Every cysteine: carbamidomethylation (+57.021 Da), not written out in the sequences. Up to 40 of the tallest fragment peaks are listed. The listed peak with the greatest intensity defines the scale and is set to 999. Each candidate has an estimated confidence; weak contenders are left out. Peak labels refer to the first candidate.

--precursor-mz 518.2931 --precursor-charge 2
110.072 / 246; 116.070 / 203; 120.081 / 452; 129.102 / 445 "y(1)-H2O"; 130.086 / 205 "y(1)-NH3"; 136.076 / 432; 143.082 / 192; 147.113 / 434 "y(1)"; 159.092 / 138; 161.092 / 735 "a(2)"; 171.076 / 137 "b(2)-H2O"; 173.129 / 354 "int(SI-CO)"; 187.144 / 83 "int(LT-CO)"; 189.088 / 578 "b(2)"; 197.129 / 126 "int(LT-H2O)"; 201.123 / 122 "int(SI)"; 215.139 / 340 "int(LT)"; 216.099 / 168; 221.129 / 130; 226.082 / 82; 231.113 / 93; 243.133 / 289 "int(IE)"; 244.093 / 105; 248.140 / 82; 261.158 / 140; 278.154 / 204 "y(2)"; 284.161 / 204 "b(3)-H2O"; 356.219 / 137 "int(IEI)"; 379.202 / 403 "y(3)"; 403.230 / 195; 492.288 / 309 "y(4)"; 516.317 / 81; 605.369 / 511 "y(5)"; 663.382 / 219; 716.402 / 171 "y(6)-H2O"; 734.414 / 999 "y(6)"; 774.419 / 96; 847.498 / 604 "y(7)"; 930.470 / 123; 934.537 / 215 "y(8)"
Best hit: TSIEILTMK (99%)
PTMs: none | Molecular formula: C45H82N10O15S | Calculated mass: 1034.5682 Da | Intensity explained: 71% | Bonds covered: 8 of 8 | Order taken from the database: none

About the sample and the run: Recorded for this sample: organism: Plasmodium falciparum; strain: NF54; extract: streptavidin pull-down of biotinylated proteins; method: nanoLC-MS/MS Orbitrap Exploris 480 DDA positive mode. Enzyme: trypsin. Fragmentation technique: HCD.